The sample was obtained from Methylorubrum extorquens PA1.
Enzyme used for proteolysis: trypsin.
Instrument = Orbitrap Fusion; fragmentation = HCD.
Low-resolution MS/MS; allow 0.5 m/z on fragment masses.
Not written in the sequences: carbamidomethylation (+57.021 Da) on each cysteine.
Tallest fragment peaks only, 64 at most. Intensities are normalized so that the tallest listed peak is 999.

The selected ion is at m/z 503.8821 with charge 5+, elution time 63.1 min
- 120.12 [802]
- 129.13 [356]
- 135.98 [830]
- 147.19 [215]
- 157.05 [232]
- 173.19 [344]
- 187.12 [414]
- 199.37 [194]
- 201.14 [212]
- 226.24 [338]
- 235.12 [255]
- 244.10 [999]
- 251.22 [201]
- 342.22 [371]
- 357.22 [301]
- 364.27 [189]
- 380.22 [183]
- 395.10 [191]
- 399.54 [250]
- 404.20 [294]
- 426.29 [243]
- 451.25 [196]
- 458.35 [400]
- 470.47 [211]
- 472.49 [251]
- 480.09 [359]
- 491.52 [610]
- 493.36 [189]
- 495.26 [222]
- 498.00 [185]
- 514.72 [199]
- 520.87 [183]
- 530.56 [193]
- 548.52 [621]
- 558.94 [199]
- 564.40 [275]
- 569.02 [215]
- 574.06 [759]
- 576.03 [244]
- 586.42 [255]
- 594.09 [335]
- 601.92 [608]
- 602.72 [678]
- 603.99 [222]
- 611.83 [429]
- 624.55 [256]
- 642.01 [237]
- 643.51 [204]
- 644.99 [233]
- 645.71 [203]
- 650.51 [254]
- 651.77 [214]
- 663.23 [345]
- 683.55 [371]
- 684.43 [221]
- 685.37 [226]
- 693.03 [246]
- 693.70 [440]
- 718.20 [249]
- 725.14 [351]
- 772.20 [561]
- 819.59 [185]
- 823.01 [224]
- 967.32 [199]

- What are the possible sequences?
  ILHEAFYVASHGRPGPVVIDLPK
Confidence: 0.99
Other possibilities: none close

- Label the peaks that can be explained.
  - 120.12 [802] immonium F
- 129.13 [356] y1-18
- 135.98 [830] immonium Y
- 147.19 [215] y1
- 157.05 [232] ?
- 173.19 [344] ?
- 187.12 [414] ?
- 199.37 [194] ?
- 201.14 [212] ?
- 226.24 [338] ?
- 235.12 [255] ?
- 244.10 [999] y2
- 251.22 [201] ?
- 342.22 [371] ?
- 357.22 [301] y3
- 364.27 [189] b3
- 380.22 [183] ?
- 395.10 [191] ?
- 399.54 [250] ?
- 404.20 [294] ?
- 426.29 [243] ?
- 451.25 [196] ?
- 458.35 [400] ?
- 470.47 [211] ?
- 472.49 [251] y4
- 480.09 [359] ?
- 491.52 [610] y14^3
- 493.36 [189] b4
- 495.26 [222] ?
- 498.00 [185] ?
- 514.72 [199] ?
- 520.87 [183] ?
- 530.56 [193] ?
- 548.52 [621] ?
- 558.94 [199] ?
- 564.40 [275] b5
- 569.02 [215] ?
- 574.06 [759] ?
- 576.03 [244] ?
- 586.42 [255] ?
- 594.09 [335] ?
- 601.92 [608] ?
- 602.72 [678] ?
- 603.99 [222] ?
- 611.83 [429] ?
- 624.55 [256] y12^2
- 642.01 [237] ?
- 643.51 [204] ?
- 644.99 [233] ?
- 645.71 [203] ?
- 650.51 [254] ?
- 651.77 [214] ?
- 663.23 [345] b12^2
- 683.55 [371] ?
- 684.43 [221] ?
- 685.37 [226] ?
- 693.03 [246] y13^2
- 693.70 [440] ?
- 718.20 [249] y20^3
- 725.14 [351] ?
- 772.20 [561] y15^2
- 819.59 [185] ?
- 823.01 [224] ?
- 967.32 [199] ?

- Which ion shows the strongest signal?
  m/z 244.10 is assigned as y2, that is, the last 2 residues (PK), charge 1+.

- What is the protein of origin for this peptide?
  Acetolactate synthase (ilvI, A0A2N9AI85), residues 147 to 169 (shared; other genes: 2).

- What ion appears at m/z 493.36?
  That peak, m/z 493.36, is b4: the first 4 residues (ILHE), charge 1+.

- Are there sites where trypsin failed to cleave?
  None present.